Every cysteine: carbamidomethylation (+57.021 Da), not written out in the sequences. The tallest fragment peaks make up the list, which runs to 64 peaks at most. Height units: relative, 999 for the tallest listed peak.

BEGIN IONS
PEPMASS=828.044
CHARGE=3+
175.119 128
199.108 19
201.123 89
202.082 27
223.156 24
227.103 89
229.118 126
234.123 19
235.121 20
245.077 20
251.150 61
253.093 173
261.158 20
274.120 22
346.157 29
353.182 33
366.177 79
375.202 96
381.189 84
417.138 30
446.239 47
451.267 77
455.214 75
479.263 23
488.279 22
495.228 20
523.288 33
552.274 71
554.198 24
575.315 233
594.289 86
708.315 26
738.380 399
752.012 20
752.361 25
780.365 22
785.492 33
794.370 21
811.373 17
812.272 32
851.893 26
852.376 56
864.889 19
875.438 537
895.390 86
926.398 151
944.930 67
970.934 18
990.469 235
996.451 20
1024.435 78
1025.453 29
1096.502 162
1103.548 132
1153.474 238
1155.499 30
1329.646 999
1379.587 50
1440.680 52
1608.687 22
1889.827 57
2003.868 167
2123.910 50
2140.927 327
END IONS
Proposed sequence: VELHDWDEEPELDHYSIAER - confident
Molecular formula: C109H156N28O39; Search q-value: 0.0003; Organism: Trichoplusia ni; Observed mass: 2481.110 Da; Stretches of unproven order: V1-E2, P10-E11, A18-E19
Fragment annotation:
175.119 → y(1)
375.202 → y(3)
488.279 → y(4)
575.315 → y(5)
738.380 → y(6)
875.438 → y(7)
990.469 → y(8)
1103.548 → y(9)
552.274 → y(9)++
1329.646 → y(11)
794.370 → y(13)++
851.893 → y(14)++
944.930 → y(15)++
2003.868 → y(16)
2140.927 → y(17)
752.012 → y(18)+++
229.118 → b(2)
479.263 → b(4)
594.289 → b(5)
780.365 → b(6)
895.390 → b(7)
1024.435 → b(8)
1153.474 → b(9)
1379.587 → b(11)
1440.680 → y(12)-H2O
2123.910 → y(17)-NH3
1889.827 → b(15)-H2O
201.123 → a(2)
451.267 → a(4)
199.108 → EP-CO internal
223.156 → LH-CO internal
227.103 → EP internal
245.077 → DE internal
251.150 → LH internal
253.093 → HD internal
366.177 → LHD internal
417.138 → DWD internal
455.214 → PELD internal
554.198 → HDWD internal

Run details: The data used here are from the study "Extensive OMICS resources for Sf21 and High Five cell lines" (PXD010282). Species listed for the study: Spodoptera frugiperda and Trichoplusia ni. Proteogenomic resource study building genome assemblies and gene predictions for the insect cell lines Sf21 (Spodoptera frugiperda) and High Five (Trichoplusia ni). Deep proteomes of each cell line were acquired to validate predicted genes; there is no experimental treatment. The protease used was trypsin. Fragment peaks have been charge-reduced to 1+ wherever their charge could be determined.